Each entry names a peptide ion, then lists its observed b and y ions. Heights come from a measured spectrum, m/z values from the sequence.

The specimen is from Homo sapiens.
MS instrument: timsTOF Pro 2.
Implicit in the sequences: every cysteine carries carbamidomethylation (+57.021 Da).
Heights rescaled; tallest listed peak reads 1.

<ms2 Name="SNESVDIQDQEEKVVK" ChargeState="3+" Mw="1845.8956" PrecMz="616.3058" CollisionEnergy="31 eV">
<mass_to_charge>246.1812 331.1248 473.3446 487.7613 517.2253 551.7906 602.3872 608.3326 632.2522 665.8461 715.3803 731.4298 758.8963 823.4176 859.4883 974.5153 1102.5739 1215.6580 1330.6849 1429.7533</mass_to_charge>
<I>0.28 0.10 0.22 0.45 0.23 0.60 0.32 0.41 0.27 0.75 0.85 0.28 1.00 0.84 0.32 0.32 0.22 0.03 0.12 0.10</I>
<ann>"y2" "b3" "y4" "y8^2" "b5" "y9^2" "y5" "y10^2" "b6" "y11^2" "y12^2" "y6" "y13^2" "y14^2" "y7" "y8" "y9" "y10" "y11" "y12"</ann>
</ms2>

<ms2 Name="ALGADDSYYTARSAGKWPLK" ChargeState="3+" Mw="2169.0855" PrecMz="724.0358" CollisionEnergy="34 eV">
<mass_to_charge>242.1499 313.1870 357.2496 428.2140 543.2409 543.3289 557.3300 607.8538 630.2729 671.4239 689.3855 728.4454 770.9172 793.3363 799.4825 814.4332 871.9467 886.5145 907.4288 929.4601 955.9552 964.9787 993.4894 1050.0315 1377.7638</mass_to_charge>
<I>0.09 0.09 0.11 0.17 0.09 0.07 0.16 0.14 0.13 0.12 0.18 0.15 0.13 0.12 0.07 0.10 0.19 0.14 0.13 0.35 0.08 0.27 1.00 0.11 0.04</I>
<ann>"b3" "b4" "y3" "b5" "b6" "y4" "y10^2" "y11^2" "b7" "y5" "y12^2" "y6" "y13^2" "b8" "y7" "y14^2" "y15^2" "y8" "b17^2" "y16^2" "b18^2" "y17^2" "y18^2" "y19^2" "y12"</ann>
</ms2>

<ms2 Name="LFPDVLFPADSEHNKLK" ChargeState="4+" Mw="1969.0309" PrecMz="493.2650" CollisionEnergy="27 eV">
<mass_to_charge>428.2378 502.3347 521.2698 569.7962 572.3079 855.4683 970.4952</mass_to_charge>
<I>1.00 0.54 0.16 0.59 0.81 0.51 0.73</I>
<ann>"y7^2" "y4" "y9^2" "y10^2" "b5" "y7" "y8"</ann>
</ms2>

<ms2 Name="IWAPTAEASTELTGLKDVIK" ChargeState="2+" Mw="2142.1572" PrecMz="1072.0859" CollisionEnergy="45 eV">
<mass_to_charge>569.3082 602.3872 715.4713 769.3879 772.4927 840.4250 986.6245 1157.5474 1303.7467 1374.7838</mass_to_charge>
<I>0.28 0.67 0.07 0.45 1.00 0.17 0.56 0.26 0.17 0.40</I>
<ann>"b5" "y5" "y6" "b7" "y7" "b8" "y9" "b11" "y12" "y13"</ann>
</ms2>